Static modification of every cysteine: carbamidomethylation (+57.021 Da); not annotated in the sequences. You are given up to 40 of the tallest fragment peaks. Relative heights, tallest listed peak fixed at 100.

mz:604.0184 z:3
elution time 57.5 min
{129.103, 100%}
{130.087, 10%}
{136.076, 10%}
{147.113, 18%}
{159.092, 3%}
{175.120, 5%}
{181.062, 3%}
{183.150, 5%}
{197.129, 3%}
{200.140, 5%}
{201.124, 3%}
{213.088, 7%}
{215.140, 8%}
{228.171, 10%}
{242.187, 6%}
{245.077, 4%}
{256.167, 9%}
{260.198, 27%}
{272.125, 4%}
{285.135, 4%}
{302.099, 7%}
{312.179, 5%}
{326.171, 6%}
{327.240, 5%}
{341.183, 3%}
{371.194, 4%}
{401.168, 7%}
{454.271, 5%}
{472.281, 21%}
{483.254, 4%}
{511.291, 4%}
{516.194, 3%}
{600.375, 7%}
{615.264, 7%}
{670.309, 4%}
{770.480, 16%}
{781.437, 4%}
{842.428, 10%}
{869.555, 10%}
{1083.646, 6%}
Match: VKVGDEVDVVGIKPDIK
Confidence in the match: 99%
Error: +4.7 ppm; Share of listed intensity explained: 76%; Cleavages seen: 10 of 16
Fragment annotation: 129.103 is y1-H2O; 130.087 is y1-NH3; 147.113 is y1; 228.171 is b2; 242.187 is y2-H2O; 256.167 is int. VVG; 260.198 is y2; 272.125 is int. VGD; 302.099 is int. GDE; 326.171 is int. PDI; 327.240 is b3; 341.183 is int. KPD; 371.194 is int. DVVG; 401.168 is int. VGDE; 454.271 is y4-H2O; 472.281 is y4; 600.375 is y5; 770.480 is y7; 842.428 is b8; 869.555 is y8; 1083.646 is y10

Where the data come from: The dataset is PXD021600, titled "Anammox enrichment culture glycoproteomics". The study covers Candidatus Kuenenia stuttgartensis and Candidatus Brocadia sapporoensis. Conditions of this sample: material: enrichment culture biomass. The peptides come from proteins digested with trypsin. Fragmentation by HCD; spectra measured on Q Exactive.